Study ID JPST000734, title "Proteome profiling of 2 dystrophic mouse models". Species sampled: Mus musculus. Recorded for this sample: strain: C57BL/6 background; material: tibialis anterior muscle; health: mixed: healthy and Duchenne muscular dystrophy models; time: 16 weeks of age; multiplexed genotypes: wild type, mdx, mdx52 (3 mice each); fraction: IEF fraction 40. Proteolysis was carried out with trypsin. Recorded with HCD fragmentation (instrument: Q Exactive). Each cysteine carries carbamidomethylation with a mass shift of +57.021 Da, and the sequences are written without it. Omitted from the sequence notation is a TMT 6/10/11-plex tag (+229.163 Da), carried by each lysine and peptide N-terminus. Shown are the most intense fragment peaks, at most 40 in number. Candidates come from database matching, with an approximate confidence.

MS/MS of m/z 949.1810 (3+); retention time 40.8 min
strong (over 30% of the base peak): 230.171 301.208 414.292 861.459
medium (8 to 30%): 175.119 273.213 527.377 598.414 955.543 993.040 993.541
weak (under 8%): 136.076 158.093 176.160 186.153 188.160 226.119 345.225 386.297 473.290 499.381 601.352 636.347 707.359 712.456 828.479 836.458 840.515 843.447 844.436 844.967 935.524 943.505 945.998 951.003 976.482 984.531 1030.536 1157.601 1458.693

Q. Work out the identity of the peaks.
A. y1 at 175.119, y3 at 345.225, y5 at 636.347, y7 at 861.459, y8 at 976.482, y12++ at 844.967, y14++ at 945.998, b1 at 301.208, b2 at 414.292, b3 at 527.377, b4 at 598.414, b5 at 712.456, b6 at 840.515, b7 at 955.543, b9 at 1157.601, b13++ at 935.524, b14++ at 993.040, y1-NH3 at 158.093, y7-NH3 at 844.436, y12-NH3++ at 836.458, b14-NH3++ at 984.531, a1 at 273.213, a2 at 386.297, a3 at 499.381, precursor-NH3+++ at 943.505, internal-PQ at 226.119, internal-KD at 473.290, internal-QKD at 601.352, immonium Y at 136.076, whole tag at 230.171, b14++ isotope at 993.541

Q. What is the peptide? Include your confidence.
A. ALLANQDSDQVQKDPQYQGLR
P(correct): 0.99

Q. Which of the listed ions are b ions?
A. b1, b2, b3, b4, b5, b6, b7, b9, b13 and b14.

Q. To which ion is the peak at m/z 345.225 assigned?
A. m/z 345.225 = y3; the last 3 residues (GLR), charge 1+.

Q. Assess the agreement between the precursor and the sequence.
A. Using the theoretical m/z of 949.1785, one obtains an error of +2.7 ppm.